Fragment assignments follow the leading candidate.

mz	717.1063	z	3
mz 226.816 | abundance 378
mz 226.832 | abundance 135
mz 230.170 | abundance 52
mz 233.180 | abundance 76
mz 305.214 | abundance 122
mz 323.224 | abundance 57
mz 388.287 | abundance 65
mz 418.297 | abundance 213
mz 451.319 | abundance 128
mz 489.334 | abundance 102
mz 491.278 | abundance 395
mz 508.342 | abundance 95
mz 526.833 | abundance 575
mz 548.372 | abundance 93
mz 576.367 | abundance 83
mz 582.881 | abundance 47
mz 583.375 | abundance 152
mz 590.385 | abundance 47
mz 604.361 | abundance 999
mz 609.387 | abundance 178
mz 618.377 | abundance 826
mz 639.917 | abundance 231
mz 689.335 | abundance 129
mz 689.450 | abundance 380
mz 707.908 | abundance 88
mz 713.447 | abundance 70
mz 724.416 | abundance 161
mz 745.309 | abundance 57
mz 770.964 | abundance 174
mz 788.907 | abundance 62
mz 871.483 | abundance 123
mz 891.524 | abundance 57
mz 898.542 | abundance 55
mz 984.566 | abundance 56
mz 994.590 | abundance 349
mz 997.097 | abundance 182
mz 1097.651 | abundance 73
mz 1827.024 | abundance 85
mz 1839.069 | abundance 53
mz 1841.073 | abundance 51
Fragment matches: y1 +K[+304.2071] 451.319; y2 +G 508.342; y3 +T 609.387; y4 +D 724.416; y5 +F 871.483; y6 +L 984.566; y7 +I 1097.651; b1 +[+304.2071]-L 418.297; b4++ +K[+304.2071]SD 526.833; b5++ +I 583.375; b6++ +L 639.917; b7++ +F 713.447; b8++ +D 770.964; tag ion 305.214
Peptide candidates:
1. [+304.2071]-LK[+304.2071]SDILFDTGK[+304.2071], 99%
Monoisotopic mass: 2148.2976 Da
Error: -0.2 ppm
Bonds covered: 8 of 10
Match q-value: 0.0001
Neutral mass: 2148.297 Da

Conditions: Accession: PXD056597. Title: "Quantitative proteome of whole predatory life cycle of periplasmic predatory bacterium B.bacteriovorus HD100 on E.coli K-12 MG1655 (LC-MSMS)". The sample was taken from Bdellovibrio bacteriovorus HD100. The sample: strain: HD100 and K-12 MG1655; material: cell pellet; genotype: wild type; medium: Ca/HEPES buffer. Peptides were produced with trypsin as the protease. The data come from Orbitrap Fusion Lumos.